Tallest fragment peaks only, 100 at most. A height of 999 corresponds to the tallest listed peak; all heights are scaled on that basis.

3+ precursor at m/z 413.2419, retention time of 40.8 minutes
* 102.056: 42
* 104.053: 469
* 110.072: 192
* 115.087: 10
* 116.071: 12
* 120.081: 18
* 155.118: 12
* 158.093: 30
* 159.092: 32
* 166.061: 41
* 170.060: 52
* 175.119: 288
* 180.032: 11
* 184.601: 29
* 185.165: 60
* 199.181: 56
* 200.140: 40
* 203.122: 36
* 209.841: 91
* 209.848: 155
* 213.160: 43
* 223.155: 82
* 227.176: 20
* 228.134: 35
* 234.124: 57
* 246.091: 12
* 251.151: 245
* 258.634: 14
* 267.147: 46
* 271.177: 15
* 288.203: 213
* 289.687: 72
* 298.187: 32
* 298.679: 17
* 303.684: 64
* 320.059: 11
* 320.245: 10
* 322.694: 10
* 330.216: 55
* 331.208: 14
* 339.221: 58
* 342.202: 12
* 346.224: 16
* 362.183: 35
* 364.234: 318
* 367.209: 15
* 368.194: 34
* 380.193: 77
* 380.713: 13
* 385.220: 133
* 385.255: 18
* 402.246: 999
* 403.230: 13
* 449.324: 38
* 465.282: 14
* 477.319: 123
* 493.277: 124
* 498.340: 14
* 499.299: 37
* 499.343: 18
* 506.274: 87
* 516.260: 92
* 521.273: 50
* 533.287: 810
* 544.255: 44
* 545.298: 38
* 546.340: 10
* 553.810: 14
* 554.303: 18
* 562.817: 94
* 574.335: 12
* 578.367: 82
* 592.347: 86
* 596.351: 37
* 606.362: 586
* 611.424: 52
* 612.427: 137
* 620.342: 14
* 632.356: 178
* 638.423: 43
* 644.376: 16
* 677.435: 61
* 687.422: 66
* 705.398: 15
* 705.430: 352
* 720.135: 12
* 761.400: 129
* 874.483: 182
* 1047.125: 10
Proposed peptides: {"LLHLEVMNLR": "almost certain"}
Theoretical neutral mass: 1236.7013 Da | Bond coverage: 9 of 9 | Source protein: Coiled-coil domain-containing protein 150 (CCDC150, Q8NCX0) | Taxon: Homo sapiens | Neutral mass: 1236.704 Da
Fragment matches: 175.119 y(1), 288.203 y(2), 402.246 y(3), 533.287 y(4), 267.147 y(4)++, 632.356 y(5), 761.400 y(6), 874.483 y(7), 506.274 y(8)++, 562.817 y(9)++, 227.176 b(2), 364.234 b(3), 477.319 b(4), 606.362 b(5), 303.684 b(5)++, 705.430 b(6), 158.093 y(1)-NH3, 271.177 y(2)-NH3, 385.220 y(3)-NH3, 516.260 y(4)-NH3, 258.634 y(4)-NH3++, 553.810 y(9)-H2O++, 554.303 y(9)-NH3++, 346.224 b(3)-H2O, 687.422 b(6)-H2O, 199.181 a(2), 449.324 a(4), 578.367 a(5), 677.435 a(6), 200.140 int(NL-CO), 223.155 int(LH-CO), 228.134 int(NL), 246.091 int(MN), 251.151 int(LH), 342.202 int(LEV), 362.183 int(HLE-H2O), 380.193 int(HLE), 493.277 int(LHLE), 102.056 immonium E, 104.053 immonium M, 110.072 immonium H

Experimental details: The sample was prepared from Homo sapiens. Recorded for this sample: strain: U2OS; material: cells; method: Q Exactive HF; fraction: F6. The digestion used trypsin. The data were collected using HCD fragmentation.